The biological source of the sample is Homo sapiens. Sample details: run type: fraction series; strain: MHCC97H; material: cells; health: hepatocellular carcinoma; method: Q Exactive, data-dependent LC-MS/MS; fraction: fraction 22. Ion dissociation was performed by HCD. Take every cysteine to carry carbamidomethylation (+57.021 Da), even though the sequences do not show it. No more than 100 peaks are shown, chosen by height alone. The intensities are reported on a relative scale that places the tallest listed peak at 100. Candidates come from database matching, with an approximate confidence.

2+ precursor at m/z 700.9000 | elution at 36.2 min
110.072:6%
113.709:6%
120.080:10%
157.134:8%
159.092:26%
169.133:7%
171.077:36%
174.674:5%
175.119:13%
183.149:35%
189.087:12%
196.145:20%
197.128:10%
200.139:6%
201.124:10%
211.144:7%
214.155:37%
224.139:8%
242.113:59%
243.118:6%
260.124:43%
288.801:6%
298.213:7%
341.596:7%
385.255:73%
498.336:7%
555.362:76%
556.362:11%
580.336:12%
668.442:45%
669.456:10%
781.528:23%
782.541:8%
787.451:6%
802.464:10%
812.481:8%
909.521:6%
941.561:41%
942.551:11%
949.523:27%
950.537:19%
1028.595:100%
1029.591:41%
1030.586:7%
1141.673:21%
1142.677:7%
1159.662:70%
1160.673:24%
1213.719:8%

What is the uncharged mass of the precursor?
1399.785 Da, calculated as (m/z − 1.00728) × 2.

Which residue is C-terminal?
Arginine, symbol R.

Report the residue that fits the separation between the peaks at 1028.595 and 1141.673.
The gap amounts to 113.078; the matching residue is leucine or isoleucine (L/I) at residue mass 113.084.

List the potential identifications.
STALSCLLGLPLR - 0.99

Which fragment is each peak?
171.08: b2-18
175.12: y1
183.15: internal-LP-28
189.09: b2
201.12: internal-LS
211.14: internal-LP
242.11: b3-18
243.12: b3-18 13C
260.12: b3
385.26: y3
498.34: y4
555.36: y5
556.36: y5 13C
668.44: y6
781.53: y7
941.56: y8
1028.60: y9
1029.59: y9 13C
1030.59: y9 13C2
1141.67: y10
1142.68: y10 13C